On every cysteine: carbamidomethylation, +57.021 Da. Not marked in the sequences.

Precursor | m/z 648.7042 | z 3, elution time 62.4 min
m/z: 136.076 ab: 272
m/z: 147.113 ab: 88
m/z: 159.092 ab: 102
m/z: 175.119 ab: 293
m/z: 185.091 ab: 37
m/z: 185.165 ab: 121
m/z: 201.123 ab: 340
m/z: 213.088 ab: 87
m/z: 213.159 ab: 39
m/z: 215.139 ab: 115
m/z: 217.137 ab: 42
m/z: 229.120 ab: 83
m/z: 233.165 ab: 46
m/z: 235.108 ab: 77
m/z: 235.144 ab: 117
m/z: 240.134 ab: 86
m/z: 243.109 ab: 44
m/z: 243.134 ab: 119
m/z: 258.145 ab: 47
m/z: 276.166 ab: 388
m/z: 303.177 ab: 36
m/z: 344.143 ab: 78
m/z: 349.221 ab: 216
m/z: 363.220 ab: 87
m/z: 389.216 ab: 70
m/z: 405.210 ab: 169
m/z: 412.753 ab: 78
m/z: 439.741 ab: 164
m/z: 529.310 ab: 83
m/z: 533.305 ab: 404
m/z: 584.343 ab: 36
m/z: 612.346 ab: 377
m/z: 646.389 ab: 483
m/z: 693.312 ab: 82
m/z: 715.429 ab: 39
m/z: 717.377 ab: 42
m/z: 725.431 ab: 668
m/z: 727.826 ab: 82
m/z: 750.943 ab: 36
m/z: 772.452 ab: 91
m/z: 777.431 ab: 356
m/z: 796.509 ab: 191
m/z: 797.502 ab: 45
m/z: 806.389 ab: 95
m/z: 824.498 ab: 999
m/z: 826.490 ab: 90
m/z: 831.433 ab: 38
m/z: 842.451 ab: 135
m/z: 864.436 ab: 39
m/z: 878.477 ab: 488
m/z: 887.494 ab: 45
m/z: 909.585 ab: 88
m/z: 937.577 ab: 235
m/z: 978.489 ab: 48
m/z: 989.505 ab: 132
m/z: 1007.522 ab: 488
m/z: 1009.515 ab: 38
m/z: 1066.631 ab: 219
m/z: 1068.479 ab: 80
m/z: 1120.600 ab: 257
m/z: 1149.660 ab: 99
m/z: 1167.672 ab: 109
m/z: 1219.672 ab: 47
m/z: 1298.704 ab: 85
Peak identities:
- y1, 175.119
- a2, 185.165
- b2, 213.159
- int. EL-CO, 215.139
- int. KE-H2O, 240.134
- int. EL, 243.134
- int. KE, 258.145
- y2, 276.166
- b6^2+, 363.220
- y6^2+, 389.216
- y3, 405.210
- b7^2+, 412.753
- y7^2+, 439.741
- y4, 533.305
- b10^2+, 584.343
- b5, 612.346
- y5, 646.389
- b6, 725.431
- y6, 777.431
- a7, 796.509
- b7, 824.498
- y7, 878.477
- a8, 909.585
- b8, 937.577
- y8-H2O, 989.505
- y8, 1007.522
- b9, 1066.631
- y9, 1120.600
- b10-H2O, 1149.660
- b10, 1167.672
- y10, 1219.672
- b11, 1298.704
First choice: VLRNELVIETMLKETR (0.99)
Modifications: none
Precursor error: +1.7 ppm
Explained intensity: 73%
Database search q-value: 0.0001
Precursor neutral mass: 1943.091 Da

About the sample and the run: Material from Dreissena polymorpha was analysed. The enzyme used for digestion was trypsin. Tandem mass spectra were obtained on Q Exactive HF.